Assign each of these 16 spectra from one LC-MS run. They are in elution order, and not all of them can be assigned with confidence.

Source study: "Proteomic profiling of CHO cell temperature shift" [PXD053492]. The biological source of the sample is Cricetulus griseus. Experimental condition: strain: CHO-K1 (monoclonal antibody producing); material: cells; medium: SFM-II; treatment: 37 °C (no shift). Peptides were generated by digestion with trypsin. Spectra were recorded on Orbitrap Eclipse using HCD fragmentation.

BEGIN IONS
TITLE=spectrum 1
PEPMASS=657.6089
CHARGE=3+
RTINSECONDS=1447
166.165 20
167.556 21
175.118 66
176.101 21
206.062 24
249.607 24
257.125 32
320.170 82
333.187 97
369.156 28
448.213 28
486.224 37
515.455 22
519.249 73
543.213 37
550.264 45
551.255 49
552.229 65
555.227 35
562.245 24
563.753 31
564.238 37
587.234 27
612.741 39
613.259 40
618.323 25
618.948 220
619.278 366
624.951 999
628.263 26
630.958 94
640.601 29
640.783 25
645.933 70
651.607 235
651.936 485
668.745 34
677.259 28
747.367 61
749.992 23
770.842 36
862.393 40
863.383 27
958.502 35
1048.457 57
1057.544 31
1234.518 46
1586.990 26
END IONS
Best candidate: QRRES[+79.9663]GEGEDEVADSAR
Match probability: 0.95
Matched intensity: 63% | Bonds covered: 9 of 16
Matched peaks: y1 (175.118), y3 (333.187), y4 (448.213), y5 (519.249), y6 (618.323), y7 (747.367), y8 (862.393), y10 (1048.457), y12 (1234.518), b5++ (369.156), b9++ (555.227), b10++ (612.741), b11++ (677.259), b5-H3PO4++ (320.170), b10-H3PO4++ (563.753), b11-H3PO4++ (628.263), b11-NH3++ (668.745), b14-H3PO4++ (770.842), precursor-H3PO4+++ (624.951), precursor-H2O+++ (651.607), precursor-NH3+++ (651.936)

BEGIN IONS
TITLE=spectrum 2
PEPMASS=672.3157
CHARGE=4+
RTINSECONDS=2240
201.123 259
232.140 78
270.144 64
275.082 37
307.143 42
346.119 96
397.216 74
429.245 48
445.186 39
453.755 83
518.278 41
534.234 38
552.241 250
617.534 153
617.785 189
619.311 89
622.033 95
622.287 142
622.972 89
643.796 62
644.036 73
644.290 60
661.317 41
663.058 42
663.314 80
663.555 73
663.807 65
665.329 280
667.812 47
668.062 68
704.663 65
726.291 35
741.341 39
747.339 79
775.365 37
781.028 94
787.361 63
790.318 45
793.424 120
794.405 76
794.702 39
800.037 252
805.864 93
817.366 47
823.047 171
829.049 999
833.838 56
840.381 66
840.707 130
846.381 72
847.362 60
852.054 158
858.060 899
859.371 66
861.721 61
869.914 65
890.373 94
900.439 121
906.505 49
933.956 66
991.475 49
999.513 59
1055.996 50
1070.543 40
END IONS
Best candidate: GEN[+0.9840]SVSVDGKC[+57.0215]SDATLLSSLLEEM[+15.9949]K
Match probability: 0.25
Other contenders: GENSVSVDGKC[+57.0215]SDATLLSSLLEEM[+15.9949]K picked at isotope +1, probability 0.10; another sequence or form, probability 0.65
Matched peaks, taking the likeliest candidate: y4 (552.241), y5 (665.329), b17-NH3++ (859.371), precursor-H2O++++ (667.812), precursor-NH3++++ (668.062)

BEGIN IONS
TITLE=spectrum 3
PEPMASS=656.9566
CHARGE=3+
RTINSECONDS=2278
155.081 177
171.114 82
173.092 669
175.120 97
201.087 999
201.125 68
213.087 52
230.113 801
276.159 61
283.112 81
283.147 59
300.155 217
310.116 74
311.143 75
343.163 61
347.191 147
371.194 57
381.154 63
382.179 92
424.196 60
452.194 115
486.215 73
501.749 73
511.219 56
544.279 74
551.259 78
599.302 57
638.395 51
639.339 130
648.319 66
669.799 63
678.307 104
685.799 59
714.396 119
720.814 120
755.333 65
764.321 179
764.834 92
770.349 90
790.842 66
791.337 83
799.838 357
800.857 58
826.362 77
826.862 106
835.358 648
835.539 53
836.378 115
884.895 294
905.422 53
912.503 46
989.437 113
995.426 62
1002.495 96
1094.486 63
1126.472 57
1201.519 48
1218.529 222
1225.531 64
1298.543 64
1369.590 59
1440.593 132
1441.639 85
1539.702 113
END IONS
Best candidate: AEVAAGDHPTDTEMKGEPN
Match probability: 0.90
Matched intensity: 55% | Bonds covered: 6 of 18
Matched peaks: y2 (230.113), y11 (1218.529), y14++ (764.321), y15++ (799.838), y16++ (835.358), y17++ (884.895), b2 (201.087), b3 (300.155), b4 (371.194), y2-NH3 (213.087), y15-H2O++ (790.842), a2 (173.092), VA internal (171.114), GDH internal (310.116), AGDH internal (381.154), y15-H2O++ iso1 (791.337)

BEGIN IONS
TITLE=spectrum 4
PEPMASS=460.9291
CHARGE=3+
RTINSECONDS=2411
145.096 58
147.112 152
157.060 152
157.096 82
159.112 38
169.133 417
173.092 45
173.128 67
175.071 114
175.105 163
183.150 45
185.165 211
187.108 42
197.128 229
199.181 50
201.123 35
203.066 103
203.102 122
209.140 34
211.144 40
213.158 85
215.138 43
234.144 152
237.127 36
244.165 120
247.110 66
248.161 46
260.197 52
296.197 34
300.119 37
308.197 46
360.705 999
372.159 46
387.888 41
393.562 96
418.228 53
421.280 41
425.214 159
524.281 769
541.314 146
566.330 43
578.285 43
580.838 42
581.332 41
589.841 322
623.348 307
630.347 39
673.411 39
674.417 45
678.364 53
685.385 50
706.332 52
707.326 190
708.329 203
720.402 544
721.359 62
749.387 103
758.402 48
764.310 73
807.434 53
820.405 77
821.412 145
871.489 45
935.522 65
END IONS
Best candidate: TTPPIIQEEKPK
Match probability: 0.99
Matched intensity: 17% | Bonds covered: 7 of 11
Matched peaks: y1 (147.112), y2 (244.165), y5 (630.347), y6 (758.402), y7 (871.489), y9++ (541.314), y10++ (589.841), y10+++ (393.562), b2 (203.102), y10-H2O++ (580.838), y10-NH3++ (581.332), a2 (175.105)

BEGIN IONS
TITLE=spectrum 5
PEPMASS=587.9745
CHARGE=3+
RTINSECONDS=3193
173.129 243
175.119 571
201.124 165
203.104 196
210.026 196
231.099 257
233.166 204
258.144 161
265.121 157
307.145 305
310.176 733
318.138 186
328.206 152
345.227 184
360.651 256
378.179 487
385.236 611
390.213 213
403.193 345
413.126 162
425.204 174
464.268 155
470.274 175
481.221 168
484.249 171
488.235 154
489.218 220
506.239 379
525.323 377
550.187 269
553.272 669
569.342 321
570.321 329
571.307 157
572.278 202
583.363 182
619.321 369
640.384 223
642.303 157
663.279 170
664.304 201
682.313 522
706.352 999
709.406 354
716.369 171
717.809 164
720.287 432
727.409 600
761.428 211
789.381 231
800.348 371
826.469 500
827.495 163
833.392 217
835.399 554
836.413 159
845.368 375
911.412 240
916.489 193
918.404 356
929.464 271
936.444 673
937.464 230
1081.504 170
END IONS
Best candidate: KVNQIGSVTESIQAC[+57.0215]K
Match probability: 0.50
Other contenders: KVNQIGSVTESLQAC[+57.0215]K, probability 0.50
Matched peaks, taking the likeliest candidate: y2 (307.145), y3 (378.179), y4 (506.239), y5 (619.321), y6 (706.352), y7 (835.399), y8 (936.444), b4 (470.274), b5 (583.363), b6 (640.384), b7 (727.409), b8 (826.469), b9++ (464.268), y4-NH3 (489.218), y10-NH3++ (553.272), b7-H2O (709.406), IGS internal (258.144)

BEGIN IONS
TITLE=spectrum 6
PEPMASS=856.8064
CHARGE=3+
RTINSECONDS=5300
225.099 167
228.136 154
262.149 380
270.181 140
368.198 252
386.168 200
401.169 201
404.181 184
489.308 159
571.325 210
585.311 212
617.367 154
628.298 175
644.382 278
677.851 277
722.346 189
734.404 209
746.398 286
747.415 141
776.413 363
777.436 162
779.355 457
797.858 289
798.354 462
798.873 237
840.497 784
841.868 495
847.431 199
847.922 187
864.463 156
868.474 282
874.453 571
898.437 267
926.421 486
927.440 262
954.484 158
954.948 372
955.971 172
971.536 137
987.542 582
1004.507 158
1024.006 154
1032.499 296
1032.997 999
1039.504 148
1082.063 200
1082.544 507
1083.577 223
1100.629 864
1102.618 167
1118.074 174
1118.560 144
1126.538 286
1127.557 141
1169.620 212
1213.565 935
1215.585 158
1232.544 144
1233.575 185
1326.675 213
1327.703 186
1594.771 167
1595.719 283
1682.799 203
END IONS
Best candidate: APLKAYPVPTSDNILIQEQTQLK picked at isotope +1
Match probability: 0.90
Matched intensity: 27% | Bonds covered: 9 of 22 | Protein match: Isoleucine--tRNA ligase, cytoplasmic (Iars1, G3HP24) | Protein positions: 1039-1061 | Taxon: Cricetulus griseus
Matched peaks: y4 (489.308), y5 (617.367), y6 (746.398), y7 (874.453), y8 (987.542), y9 (1100.629), y15++ (864.463), b6 (644.382), b8 (840.497), b13++ (677.851), b14++ (734.404), b20-NH3++ (1082.063), QEQ internal (386.168), PTSD internal (401.169)

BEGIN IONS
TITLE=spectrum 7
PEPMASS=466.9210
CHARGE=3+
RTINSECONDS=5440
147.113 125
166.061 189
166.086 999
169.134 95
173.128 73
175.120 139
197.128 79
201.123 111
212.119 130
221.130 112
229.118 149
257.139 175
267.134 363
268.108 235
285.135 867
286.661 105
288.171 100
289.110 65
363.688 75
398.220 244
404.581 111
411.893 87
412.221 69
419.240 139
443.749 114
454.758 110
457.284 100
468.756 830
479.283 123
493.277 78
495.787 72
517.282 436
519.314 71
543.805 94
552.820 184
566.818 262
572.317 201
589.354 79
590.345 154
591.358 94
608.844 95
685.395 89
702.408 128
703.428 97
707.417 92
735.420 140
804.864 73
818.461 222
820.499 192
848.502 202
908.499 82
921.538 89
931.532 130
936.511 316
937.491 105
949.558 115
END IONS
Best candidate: FHLGDRPIPVTF
Match probability: 0.99
Matched intensity: 49% | Bonds covered: 7 of 11 | Protein match: TraB domain containing (Trabd, G3I2V0) | Protein positions: 185-196 | Taxon: Cricetulus griseus
Matched peaks: y1 (166.086), y2 (267.134), b2 (285.135), b3 (398.220), b6++ (363.688), b8 (936.511), b8++ (468.756), b9++ (517.282), b10++ (566.818), a2 (257.139), PV-CO internal (169.134), VT-CO internal (173.128), PV internal (197.128), VT internal (201.123)

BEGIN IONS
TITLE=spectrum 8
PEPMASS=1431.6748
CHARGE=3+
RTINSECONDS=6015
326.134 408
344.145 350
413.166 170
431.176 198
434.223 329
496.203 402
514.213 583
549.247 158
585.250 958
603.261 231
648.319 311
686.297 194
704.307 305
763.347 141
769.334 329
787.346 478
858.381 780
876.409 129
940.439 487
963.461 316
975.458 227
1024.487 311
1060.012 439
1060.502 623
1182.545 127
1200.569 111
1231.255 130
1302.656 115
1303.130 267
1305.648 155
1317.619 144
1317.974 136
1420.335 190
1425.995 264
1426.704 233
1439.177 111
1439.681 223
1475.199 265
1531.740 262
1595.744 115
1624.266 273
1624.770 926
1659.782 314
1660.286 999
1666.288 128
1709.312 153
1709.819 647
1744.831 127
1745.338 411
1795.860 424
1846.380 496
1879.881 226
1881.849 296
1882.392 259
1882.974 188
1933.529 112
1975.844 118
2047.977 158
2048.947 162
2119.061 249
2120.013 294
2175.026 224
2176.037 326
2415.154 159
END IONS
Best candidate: LQEQETTDMLQTQLQGAQQELKEATQ[-17.0265]QHSEEHAAFRK
Match probability: 0.15
Other contenders: LQEQETTDMLQTQLQGAQQELKEATQQ[-17.0265]HSEEHAAFRK, probability 0.15; another sequence or form, probability 0.70
Matched peaks, taking the likeliest candidate: y15++ (876.409), y16 (1879.881), y16++ (940.439), b11 (1317.619), b14 (1659.782), y29-NH3++ (1666.288), b30-H2O++ (1709.312), b30-NH3++ (1709.819), precursor-NH3+++ (1425.995)

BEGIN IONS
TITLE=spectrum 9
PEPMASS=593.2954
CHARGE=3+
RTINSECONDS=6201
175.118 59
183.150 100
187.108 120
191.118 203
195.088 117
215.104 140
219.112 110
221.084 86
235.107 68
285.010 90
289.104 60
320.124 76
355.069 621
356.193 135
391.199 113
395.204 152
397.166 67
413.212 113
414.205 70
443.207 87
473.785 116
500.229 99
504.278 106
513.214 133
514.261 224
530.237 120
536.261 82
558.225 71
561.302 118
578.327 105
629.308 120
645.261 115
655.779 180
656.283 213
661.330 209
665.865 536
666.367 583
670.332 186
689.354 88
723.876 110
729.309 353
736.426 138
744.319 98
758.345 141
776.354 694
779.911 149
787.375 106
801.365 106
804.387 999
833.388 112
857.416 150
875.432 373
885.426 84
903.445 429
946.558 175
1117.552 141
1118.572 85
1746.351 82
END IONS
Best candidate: KFDLGQDVVDFTGHSL
Match probability: 0.99
Matched intensity: 44% | Bonds covered: 11 of 15
Matched peaks: y3 (356.193), y4 (413.212), y5 (514.261), y6 (661.330), y7 (776.354), y8 (875.432), b3 (391.199), b4 (504.278), b5 (561.302), b6 (689.354), b7 (804.387), b8 (903.445), b10 (1117.552), y4-H2O (395.204), y7-H2O (758.345), y8-H2O (857.416), y10-H2O++ (536.261), DV-CO internal (187.108), GH internal (195.088), DV internal (215.104)

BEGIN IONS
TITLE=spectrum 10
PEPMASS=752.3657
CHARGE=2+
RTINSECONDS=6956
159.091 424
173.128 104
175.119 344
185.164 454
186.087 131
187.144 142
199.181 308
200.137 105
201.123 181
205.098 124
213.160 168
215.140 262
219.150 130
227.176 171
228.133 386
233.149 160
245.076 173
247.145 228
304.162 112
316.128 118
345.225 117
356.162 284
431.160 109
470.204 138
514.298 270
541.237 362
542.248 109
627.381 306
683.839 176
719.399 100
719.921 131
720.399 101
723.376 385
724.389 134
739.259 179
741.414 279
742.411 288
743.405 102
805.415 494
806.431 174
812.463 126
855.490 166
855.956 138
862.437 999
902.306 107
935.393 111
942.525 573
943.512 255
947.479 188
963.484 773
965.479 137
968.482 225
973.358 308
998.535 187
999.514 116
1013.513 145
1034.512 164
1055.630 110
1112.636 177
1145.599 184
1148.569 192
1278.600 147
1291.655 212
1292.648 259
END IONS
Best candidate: C[+39.9949]VINATGPFTDAVR
Match probability: 0.70
Other contenders: another sequence or form, probability 0.30
Matched peaks: y1 (175.119), y3 (345.225), y7 (805.415), y8 (862.437), y9 (963.484), y10 (1034.512), y11 (1148.569), b3 (356.162), b4 (470.204), b5 (541.237)

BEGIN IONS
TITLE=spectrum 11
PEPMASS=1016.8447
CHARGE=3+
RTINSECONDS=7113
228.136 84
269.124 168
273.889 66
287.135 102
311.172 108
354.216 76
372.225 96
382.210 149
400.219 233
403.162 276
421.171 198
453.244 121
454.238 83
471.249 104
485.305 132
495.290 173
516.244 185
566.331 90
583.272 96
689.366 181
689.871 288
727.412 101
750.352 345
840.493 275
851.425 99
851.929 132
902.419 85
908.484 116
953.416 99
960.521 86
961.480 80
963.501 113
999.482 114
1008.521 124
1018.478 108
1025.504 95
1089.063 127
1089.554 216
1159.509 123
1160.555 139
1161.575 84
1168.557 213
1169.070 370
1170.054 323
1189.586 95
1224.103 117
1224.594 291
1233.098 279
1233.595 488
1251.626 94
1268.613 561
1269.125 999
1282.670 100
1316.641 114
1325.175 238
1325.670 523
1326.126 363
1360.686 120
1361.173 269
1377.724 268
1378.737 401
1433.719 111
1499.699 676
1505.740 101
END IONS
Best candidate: no reliable match

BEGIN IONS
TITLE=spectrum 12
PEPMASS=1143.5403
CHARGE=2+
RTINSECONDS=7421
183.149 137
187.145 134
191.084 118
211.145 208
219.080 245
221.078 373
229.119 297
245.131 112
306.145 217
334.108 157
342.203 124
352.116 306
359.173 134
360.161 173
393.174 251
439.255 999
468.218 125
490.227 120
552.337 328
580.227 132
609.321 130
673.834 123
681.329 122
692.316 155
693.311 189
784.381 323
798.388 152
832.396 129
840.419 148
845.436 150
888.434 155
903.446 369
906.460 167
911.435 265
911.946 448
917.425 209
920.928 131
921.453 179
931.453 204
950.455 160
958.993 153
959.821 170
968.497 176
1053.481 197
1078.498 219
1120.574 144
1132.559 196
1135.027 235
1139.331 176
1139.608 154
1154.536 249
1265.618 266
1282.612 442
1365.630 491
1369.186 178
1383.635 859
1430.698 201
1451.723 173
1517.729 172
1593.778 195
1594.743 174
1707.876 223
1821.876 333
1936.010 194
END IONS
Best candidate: AAYSFYNVHTQTPLLDLMSD
Match probability: 0.99
Matched intensity: 50% | Bonds covered: 10 of 19
Matched peaks: y2 (221.078), y3 (352.116), y5 (580.227), y6 (693.311), y8 (903.446), y10 (1132.559), b3 (306.145), b4 (393.174), b9 (1053.481), b10 (1154.536), b12 (1383.635), b12++ (692.316), b14 (1593.778), b16 (1821.876), b16++ (911.435), y3-H2O (334.108), y13-H2O (1451.723), b12-H2O (1365.630), b17-H2O++ (958.993), precursor-NH3++ (1135.027), LLD internal (342.203), DLM internal (360.161), PLLD internal (439.255), HTQT internal (468.218), PLLDL internal (552.337)

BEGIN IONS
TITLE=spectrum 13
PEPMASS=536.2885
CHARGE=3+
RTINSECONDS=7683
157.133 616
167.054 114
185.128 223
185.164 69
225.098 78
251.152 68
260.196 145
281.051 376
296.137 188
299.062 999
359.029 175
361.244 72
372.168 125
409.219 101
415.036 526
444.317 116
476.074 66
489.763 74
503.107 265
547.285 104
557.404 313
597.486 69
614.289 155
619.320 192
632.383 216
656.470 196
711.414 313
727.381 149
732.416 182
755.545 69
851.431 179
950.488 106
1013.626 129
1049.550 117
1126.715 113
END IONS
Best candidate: SHFLEIFLEELTK picked at isotope +1
Match probability: 0.90
Matched intensity: 14% | Bonds covered: 7 of 12
Matched peaks: y3 (361.244), y5 (619.320), y6 (732.416), b2 (225.098), b3 (372.168), b5 (614.289), b6 (727.381)

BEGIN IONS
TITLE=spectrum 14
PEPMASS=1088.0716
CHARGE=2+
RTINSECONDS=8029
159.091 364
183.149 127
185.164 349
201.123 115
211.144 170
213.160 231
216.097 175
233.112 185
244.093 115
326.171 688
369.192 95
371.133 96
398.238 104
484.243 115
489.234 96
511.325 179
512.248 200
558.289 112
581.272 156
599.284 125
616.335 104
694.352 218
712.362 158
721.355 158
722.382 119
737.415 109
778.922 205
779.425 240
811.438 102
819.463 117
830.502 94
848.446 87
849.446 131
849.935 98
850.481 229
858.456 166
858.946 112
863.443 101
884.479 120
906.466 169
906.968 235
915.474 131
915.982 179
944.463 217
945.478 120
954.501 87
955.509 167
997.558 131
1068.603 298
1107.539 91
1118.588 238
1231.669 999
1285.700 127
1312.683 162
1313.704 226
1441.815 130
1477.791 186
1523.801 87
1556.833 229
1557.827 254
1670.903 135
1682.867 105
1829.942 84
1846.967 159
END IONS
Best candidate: IPTAKPELFAYPLDWSIVD
Match probability: 0.98
Matched intensity: 58% | Bonds covered: 10 of 18
Matched peaks: y2 (233.112), y8 (944.463), y9 (1107.539), b2 (211.144), b5 (511.325), b7 (737.415), b9 (997.558), b10 (1068.603), b11 (1231.669), b11++ (616.335), b13 (1441.815), b14 (1556.833), b14++ (778.922), b16 (1829.942), b16++ (915.474), b15-NH3++ (863.443), b16-H2O++ (906.466), b16-NH3++ (906.968), a2 (183.149), PLD internal (326.171), PTAK internal (398.238), YPLD internal (489.234), PLDW internal (512.248), PELFA internal (558.289), PLDWS internal (599.284), PLDWSI internal (712.362), PELFAY internal (721.355), immonium W (159.091), b14++ iso1 (779.425), b16++ iso1 (915.982), b14 iso1 (1557.827)

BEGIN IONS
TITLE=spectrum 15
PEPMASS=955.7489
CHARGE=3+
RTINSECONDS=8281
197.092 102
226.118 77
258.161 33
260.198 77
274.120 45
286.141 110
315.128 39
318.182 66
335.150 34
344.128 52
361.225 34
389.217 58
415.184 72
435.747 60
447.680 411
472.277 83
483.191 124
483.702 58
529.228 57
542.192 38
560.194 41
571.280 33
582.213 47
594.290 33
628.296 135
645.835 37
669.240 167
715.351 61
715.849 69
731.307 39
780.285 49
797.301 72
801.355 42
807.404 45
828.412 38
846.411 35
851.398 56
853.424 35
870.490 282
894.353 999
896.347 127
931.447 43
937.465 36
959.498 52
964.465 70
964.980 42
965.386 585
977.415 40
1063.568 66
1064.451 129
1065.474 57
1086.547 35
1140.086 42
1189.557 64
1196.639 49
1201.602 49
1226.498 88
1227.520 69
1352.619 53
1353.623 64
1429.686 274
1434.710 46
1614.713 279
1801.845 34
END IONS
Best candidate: IGFAPSSWIDDYFDWVAPQSSC[+57.0215]C[+57.0215]R picked at isotope +1
Match probability: 0.99
Matched intensity: 55% | Bonds covered: 14 of 23
Matched peaks: y2 (335.150), y4 (582.213), y5 (669.240), y6 (797.301), y7 (894.353), y7++ (447.680), y8 (965.386), y8++ (483.191), y9 (1064.451), b3 (318.182), b4 (389.217), b8 (846.411), b9 (959.498), b11 (1189.557), b12 (1352.619), b14 (1614.713), y6-NH3 (780.285), b8-H2O (828.412), a4 (361.225), PQ internal (226.118), SW internal (274.120), b12 iso1 (1353.623)

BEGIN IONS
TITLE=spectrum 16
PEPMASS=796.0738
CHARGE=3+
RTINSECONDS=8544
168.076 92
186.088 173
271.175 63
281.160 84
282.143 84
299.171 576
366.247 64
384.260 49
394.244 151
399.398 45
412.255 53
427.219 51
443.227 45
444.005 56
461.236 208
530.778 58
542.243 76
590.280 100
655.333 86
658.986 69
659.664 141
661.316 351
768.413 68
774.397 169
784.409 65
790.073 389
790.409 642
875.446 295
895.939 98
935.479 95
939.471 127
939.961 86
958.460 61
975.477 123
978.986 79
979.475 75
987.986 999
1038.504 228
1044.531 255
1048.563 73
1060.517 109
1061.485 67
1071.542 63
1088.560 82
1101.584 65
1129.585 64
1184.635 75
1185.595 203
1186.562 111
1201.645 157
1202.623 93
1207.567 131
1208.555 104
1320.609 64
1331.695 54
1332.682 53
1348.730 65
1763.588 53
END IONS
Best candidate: QGLLPSLEDLLFYTIAEGQEK with a sodium ion in place of a proton (+21.982 Da) (unlocalised)
Match probability: 0.90
Matched peaks: y4 (461.236), y5 (590.280), y6 (661.316), y7 (774.397), y8 (875.446), y9 (1038.504), y15++ (895.939), y16++ (939.471), y17++ (987.986), y18++ (1044.531), y20++ (1129.585), b2 (186.088), b3 (299.171), b4 (412.255), b9 (975.477), b10 (1088.560), b11 (1201.645), y4-H2O (443.227), y17-H2O++ (978.986), y17-NH3++ (979.475), b2-H2O (168.076), b3-H2O (281.160), b3-NH3 (282.143), b4-H2O (394.244), b9-NH3 (958.460), b10-NH3 (1071.542), b12-NH3 (1331.695), a3 (271.175), a4 (384.260), precursor-H2O+++ (790.073), precursor-NH3+++ (790.409)